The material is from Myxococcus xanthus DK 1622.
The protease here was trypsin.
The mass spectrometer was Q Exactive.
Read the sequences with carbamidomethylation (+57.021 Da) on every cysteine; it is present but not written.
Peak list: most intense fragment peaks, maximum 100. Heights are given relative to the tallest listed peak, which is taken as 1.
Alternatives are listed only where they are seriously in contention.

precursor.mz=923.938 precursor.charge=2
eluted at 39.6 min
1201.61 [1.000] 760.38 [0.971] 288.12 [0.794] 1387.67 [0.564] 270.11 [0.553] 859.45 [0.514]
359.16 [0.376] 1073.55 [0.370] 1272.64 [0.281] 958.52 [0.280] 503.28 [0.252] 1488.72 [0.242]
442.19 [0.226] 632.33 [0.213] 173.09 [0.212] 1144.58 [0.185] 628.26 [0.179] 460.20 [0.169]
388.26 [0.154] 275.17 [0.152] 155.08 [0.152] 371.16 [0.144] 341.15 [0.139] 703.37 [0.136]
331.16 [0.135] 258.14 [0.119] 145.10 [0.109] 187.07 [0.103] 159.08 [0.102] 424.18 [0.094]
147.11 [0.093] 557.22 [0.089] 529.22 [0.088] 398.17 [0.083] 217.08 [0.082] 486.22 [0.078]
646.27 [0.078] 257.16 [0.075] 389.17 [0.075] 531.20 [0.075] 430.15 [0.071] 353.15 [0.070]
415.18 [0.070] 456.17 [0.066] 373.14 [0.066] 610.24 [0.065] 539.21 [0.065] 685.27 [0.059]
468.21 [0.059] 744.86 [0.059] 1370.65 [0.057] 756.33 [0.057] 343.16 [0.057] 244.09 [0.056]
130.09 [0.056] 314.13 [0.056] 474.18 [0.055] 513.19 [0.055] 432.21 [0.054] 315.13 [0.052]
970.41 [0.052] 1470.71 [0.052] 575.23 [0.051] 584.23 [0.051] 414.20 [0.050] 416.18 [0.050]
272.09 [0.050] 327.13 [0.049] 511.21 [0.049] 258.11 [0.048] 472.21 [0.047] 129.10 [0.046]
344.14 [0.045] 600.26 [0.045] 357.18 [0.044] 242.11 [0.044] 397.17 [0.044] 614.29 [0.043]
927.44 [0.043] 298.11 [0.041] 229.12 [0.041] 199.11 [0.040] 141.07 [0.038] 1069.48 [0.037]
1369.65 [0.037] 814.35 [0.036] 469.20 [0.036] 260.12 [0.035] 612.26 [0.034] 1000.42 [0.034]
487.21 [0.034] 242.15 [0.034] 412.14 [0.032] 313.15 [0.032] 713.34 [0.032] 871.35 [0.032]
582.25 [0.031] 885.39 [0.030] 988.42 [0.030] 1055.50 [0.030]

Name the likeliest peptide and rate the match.
ATDATN[Deamidated]AGADVVGAEDLQK 0.99

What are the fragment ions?
129.10 = y1-H2O+, 130.09 = y1-NH3+, 145.10 = a2+, 147.11 = y1+, 155.08 = b2-H2O+, 159.08 = int(DA-CO), 173.09 = b2+, 187.07 = int(DA), 217.08 = int(TD), 229.12 = int(DL), 242.15 = int(LQ), 244.09 = int(N[Deamidated]AG), 257.16 = y2-H2O+, 258.11 = int(GAE), 258.14 = y2-NH3+, 260.12 = a3+, 270.11 = b3-H2O+, 275.17 = y2+, 288.12 = b3+, 315.13 = int(N[Deamidated]AGA), 331.16 = a4+, 341.15 = b4-H2O+, 343.16 = int(GADV), 357.18 = int(DLQ), 359.16 = b4+, 373.14 = int(GAED), 388.26 = y3+, 389.17 = int(TDAT), 432.21 = a5+, 442.19 = b5-H2O+, 460.20 = b5+, 486.22 = int(EDLQ), 503.28 = y4+, 557.22 = b6-H2O+, 575.23 = b6+, 628.26 = b7-H2O+, 632.33 = y5+, 646.27 = b7+, 744.86 = y15++, 760.38 = y7+, 859.45 = y8+, 871.35 = b10-H2O+, 958.52 = y9+, 970.41 = b11-H2O+, 988.42 = b11+, 1069.48 = b12-H2O+, 1073.55 = y10+, 1144.58 = y11+, 1201.61 = y12+, 1272.64 = y13+, 1369.65 = y14-H2O+, 1370.65 = y14-NH3+, 1387.67 = y14+, 1470.71 = y15-H2O+, 1488.72 = y15+

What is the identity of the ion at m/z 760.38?
The peak at m/z 760.38 is assigned to y7+, which represents the last 7 residues (GAEDLQK), charge 1+.

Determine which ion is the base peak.
Assignment for m/z 1201.61: y12+, i.e. the last 12 residues (GADVVGAEDLQK), charge 1+.

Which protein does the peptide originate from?
Large ribosomal subunit protein uL1 (rplA, Q1D7U6), residues 87 to 105.